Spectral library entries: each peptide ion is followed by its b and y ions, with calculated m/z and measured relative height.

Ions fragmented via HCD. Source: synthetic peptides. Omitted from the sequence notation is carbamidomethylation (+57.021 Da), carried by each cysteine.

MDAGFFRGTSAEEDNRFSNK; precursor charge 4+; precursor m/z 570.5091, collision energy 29
	147.113 4 (y1)
	247.075 24 (b2)
	318.112 1 (b3)
	383.204 14 (y6++)
	440.717 2 (y7++)
	505.239 4 (y8++)
	569.760 1 (y9++)
	586.612 4 (y15+++)
	635.634 6 (y16+++)
	648.794 1 (y11++)
	654.642 29 (y17+++)
	678.321 78 (y18+++)
	716.663 100 (y19+++)
	727.829 3 (y13++)
	880.427 3 (y7)
	952.948 2 (y16++)
	981.459 3 (y17++)
	1009.470 2 (y8)

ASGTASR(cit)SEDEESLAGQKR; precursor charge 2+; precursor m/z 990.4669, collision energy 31
	159.076 4 (b2)
	175.119 23 (y1)
	303.214 11 (y2)
	317.146 15 (b4)
	388.183 13 (b5)
	431.272 5 (y3)
	475.215 10 (b6)
	488.294 32 (y4)
	559.331 31 (y5)
	632.300 4 (b7)
	672.415 11 (y6)
	674.821 10 (y12++)
	753.363 4 (y13++)
	759.447 28 (y7)
	796.879 13 (y14++)
	832.398 8 (y15++)
	882.922 3 (y16++)
	888.490 21 (y8)
	903.411 9 (b18++)
	911.432 10 (y17++)
	954.948 6 (y18++)
	963.401 4 (b10)
	1017.532 34 (y9)
	1092.444 1 (b11)
	1132.559 29 (y10)
	1261.602 26 (y11)
	1348.634 100 (y12)
	1505.719 5 (y13)
	1592.751 5 (y14)

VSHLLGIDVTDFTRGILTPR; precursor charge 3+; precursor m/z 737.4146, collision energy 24
	272.172 4 (y2)
	324.167 23 (b3)
	373.219 11 (y3)
	437.251 32 (b4)
	486.303 7 (y4)
	530.817 4 (y9++)
	550.335 36 (b5)
	607.356 4 (b6)
	656.409 10 (y6)
	688.388 12 (y12++)
	720.440 10 (b7)
	745.902 25 (y13++)
	802.444 15 (y14++)
	830.954 100 (y15++)
	835.467 2 (b8)
	887.497 80 (y16++)
	934.536 4 (b9)
	944.039 49 (y17++)

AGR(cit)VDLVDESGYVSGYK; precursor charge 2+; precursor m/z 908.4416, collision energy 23
	129.066 2 (b2)
	147.113 5 (y1)
	286.151 63 (b3)
	310.176 3 (y2)
	367.198 12 (y3)
	385.219 34 (b4)
	454.230 30 (y4)
	500.246 13 (b5)
	553.298 12 (y5)
	613.330 17 (b6)
	712.399 18 (b7)
	716.361 6 (y6)
	765.870 2 (y14++)
	773.383 19 (y7)
	827.426 6 (b8)
	844.412 6 (y15++)
	860.415 26 (y8)
	872.923 2 (y16++)
	956.468 5 (b9)
	989.457 19 (y9)
	1043.500 3 (b10)
	1100.522 1 (b11)
	1104.484 100 (y10)
	1203.553 57 (y11)
	1263.585 3 (b12)
	1316.637 20 (y12)
	1362.654 4 (b13)
	1431.664 49 (y13)
	1449.686 1 (b14)
	1530.732 21 (y14)
	1669.770 1 (b16)

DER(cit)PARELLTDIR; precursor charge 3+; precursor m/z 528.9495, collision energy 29
	175.119 1 (y1)
	245.077 15 (b2)
	288.203 35 (y2)
	402.162 4 (b3)
	403.230 2 (y3)
	504.278 8 (y4)
	508.298 1 (y8++)
	543.817 2 (y9++)
	592.343 100 (y10++)
	617.362 7 (y5)
	670.886 13 (y11++)
	855.396 2 (b7)
	859.488 1 (y7)
	968.480 1 (b8)

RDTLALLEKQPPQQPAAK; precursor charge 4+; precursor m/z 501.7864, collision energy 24
	147.113 3 (y1)
	193.624 8 (y4++)
	218.150 5 (y2)
	243.637 2 (b4++)
	279.156 9 (b5++)
	289.187 2 (y3)
	335.698 10 (b6++)
	370.208 3 (y7++)
	373.183 12 (b3)
	386.240 49 (y4)
	390.228 3 (b10+++)
	392.240 7 (b7++)
	418.735 21 (y8++)
	445.586 14 (y12+++)
	456.761 1 (b8++)
	482.764 2 (y9++)
	483.280 9 (y13+++)
	486.267 37 (b4)
	497.616 4 (b13+++)
	514.298 13 (y5)
	520.809 2 (b9++)
	540.302 9 (b14+++)
	546.812 14 (y10++)
	557.304 100 (b5)
	584.838 47 (b10++)
	596.332 2 (b16+++)
	611.333 57 (y11++)
	633.364 9 (b11++)
	642.357 8 (y6)
	667.875 77 (y12++)
	670.388 67 (b6)
	681.891 2 (b12++)
	724.417 26 (y13++)
	739.410 11 (y7)
	745.920 15 (b13++)
	759.936 12 (y14++)
	783.472 7 (b7)
	809.949 4 (b14++)
	836.462 32 (y8)
	912.515 5 (b8)
	964.521 3 (y9)
	1040.610 5 (b9)

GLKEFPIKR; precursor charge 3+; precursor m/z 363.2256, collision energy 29
	171.113 7 (b2)
	175.119 40 (y1)
	257.179 53 (y4++)
	303.214 53 (y2)
	330.713 22 (y5++)
	416.298 44 (y3)
	428.250 18 (b4)
	459.282 47 (y7++)
	513.351 100 (y4)
	575.319 35 (b5)
	660.419 48 (y5)
	789.462 43 (y6)

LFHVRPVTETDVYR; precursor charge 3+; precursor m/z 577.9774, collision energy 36
	175.119 23 (y1)
	261.160 4 (b2)
	327.198 1 (b5++)
	338.182 6 (y2)
	375.724 2 (b6++)
	398.219 14 (b3)
	437.251 44 (y3)
	540.272 11 (y9++)
	552.278 14 (y4)
	618.323 25 (y10++)
	648.341 2 (b11++)
	653.325 24 (y5)
	667.857 78 (y11++)
	736.386 100 (y12++)
	782.368 12 (y6)
	809.920 25 (y13++)
	883.416 12 (y7)
	982.484 1 (y8)
	1079.537 29 (y9)

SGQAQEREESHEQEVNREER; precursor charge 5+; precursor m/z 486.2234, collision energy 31
	145.061 42 (b2)
	175.119 22 (y1)
	273.119 6 (b3)
	304.162 16 (y2)
	344.156 3 (b4)
	352.178 3 (y5++)
	401.712 8 (y6++)
	442.545 40 (y10+++)
	466.233 6 (y7++)
	471.555 31 (y11+++)
	472.215 7 (b5)
	514.569 4 (y12+++)
	530.263 58 (y8++)
	594.784 90 (y9++)
	609.617 13 (y14+++)
	652.632 25 (y15+++)
	663.313 16 (y10++)
	695.318 44 (y16+++)
	706.829 6 (y11++)
	718.997 100 (y17+++)

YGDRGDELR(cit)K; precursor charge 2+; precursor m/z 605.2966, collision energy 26
	147.113 100 (y1)
	221.092 1 (b2)
	304.198 14 (y2)
	397.159 3 (b7++)
	417.282 9 (y3)
	437.741 17 (y7++)
	453.701 6 (b8++)
	492.220 4 (b4)
	532.244 18 (b9++)
	546.325 16 (y4)
	664.269 30 (b6)
	718.373 1 (y6)
	793.311 29 (b7)
	906.395 68 (b8)
	1063.480 25 (b9)

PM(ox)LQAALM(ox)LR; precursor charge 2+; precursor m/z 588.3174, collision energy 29
	175.119 10 (y1)
	245.095 100 (b2)
	288.203 5 (y2)
	358.180 29 (b3)
	435.238 5 (y3)
	486.238 19 (b4)
	539.791 13 (y9++)
	548.323 16 (y4)
	557.275 3 (b5)
	619.360 29 (y5)
	628.312 4 (b6)
	690.397 58 (y6)
	818.455 54 (y7)
	888.432 3 (b8)
	931.539 92 (y8)
	1078.575 13 (y9)

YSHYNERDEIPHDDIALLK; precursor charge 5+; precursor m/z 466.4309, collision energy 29
	147.113 32 (y1)
	187.144 2 (y3++)
	260.197 21 (y2)
	373.281 17 (y3)
	388.162 7 (b3)
	444.318 12 (y4)
	511.287 9 (y9++)
	552.906 8 (b13+++)
	555.293 2 (y14+++)
	557.402 3 (y5)
	591.248 100 (b14+++)
	593.307 3 (y15+++)
	597.744 11 (b9++)
	628.943 8 (b15+++)
	647.662 15 (y16+++)
	672.429 3 (y6)
	787.456 7 (y7)
	886.369 11 (b14++)